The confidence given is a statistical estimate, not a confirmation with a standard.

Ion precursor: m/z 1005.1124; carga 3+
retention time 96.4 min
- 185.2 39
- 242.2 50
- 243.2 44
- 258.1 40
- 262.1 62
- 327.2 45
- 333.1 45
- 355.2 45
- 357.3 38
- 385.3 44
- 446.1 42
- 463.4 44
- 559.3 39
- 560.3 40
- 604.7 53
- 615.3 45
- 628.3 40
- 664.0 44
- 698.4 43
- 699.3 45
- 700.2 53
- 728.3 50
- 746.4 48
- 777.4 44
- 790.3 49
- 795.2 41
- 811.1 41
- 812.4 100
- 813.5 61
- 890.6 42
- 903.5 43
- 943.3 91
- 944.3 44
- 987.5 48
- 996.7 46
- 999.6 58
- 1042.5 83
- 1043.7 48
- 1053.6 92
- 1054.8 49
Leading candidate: LDLN[Deamidated]GNALGEEGC[Carbamidomethyl]EQLQEVMDSFNMAK
Est. probability: 55%
Next best: LDLNGN[Deamidated]ALGEEGC[Carbamidomethyl]EQLQEVMDSFNMAK, probability 20%
Identified fragments (first sequence):
y4: 463.4
y8: 943.3
y9: 1042.5
b6: 628.3
b7: 699.3
y7 or b8: 812.4
y8 13C: 944.3
y9 13C: 1043.7

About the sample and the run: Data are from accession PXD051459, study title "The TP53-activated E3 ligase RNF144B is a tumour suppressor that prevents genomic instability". The sample under study is from Mus musculus. Proteins were subjected to digestion with trypsin. The instrument in this experiment was Orbitrap Eclipse; ions were fragmented by HCD. Fragment masses are of low resolution, good to about 0.5 m/z.